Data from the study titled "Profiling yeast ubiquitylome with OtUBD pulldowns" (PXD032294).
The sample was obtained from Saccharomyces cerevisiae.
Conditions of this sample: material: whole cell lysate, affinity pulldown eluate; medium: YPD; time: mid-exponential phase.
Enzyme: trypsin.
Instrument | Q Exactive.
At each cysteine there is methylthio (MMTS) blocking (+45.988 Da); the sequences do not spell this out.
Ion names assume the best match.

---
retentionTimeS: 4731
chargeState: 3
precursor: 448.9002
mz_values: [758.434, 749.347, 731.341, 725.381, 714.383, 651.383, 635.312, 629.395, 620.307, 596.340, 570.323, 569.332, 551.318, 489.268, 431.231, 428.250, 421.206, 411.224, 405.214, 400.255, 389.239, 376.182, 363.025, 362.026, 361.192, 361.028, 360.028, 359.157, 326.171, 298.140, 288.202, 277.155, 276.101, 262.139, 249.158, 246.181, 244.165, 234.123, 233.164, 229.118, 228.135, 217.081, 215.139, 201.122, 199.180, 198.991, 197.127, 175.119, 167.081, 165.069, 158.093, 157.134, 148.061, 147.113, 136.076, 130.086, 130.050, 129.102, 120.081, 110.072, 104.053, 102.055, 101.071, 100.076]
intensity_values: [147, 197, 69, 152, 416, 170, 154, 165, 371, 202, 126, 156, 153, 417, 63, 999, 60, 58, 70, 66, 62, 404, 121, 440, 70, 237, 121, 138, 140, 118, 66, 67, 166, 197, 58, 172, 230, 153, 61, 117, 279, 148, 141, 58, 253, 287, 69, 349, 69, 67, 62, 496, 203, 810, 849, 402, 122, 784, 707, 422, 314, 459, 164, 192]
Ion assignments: {"y1": 147.113, "y2": 262.139, "y3": 376.182, "y4": 489.268, "y5": 620.307, "y6": 749.347, "b4": 428.250, "b6": 596.340, "b7": 725.381, "y1-18": 129.102, "y1-17": 130.086, "y3-17": 359.157, "y6-18": 731.341, "b3-17": 298.140, "b4-17": 411.224, "a4": 400.255, "int(DLP)": 326.171, "Imm-E": 102.055, "Imm-M": 104.053}
Putative IDs:
1. KADLPAEMLNDK - 0.99
Chemical formula: C57H97N15O20S; Theoretical neutral mass: 1343.6755 Da; Mass error: +2.4 ppm; Organism: Saccharomyces cerevisiae; Stretches of unproven order: K1-L4, P5-A6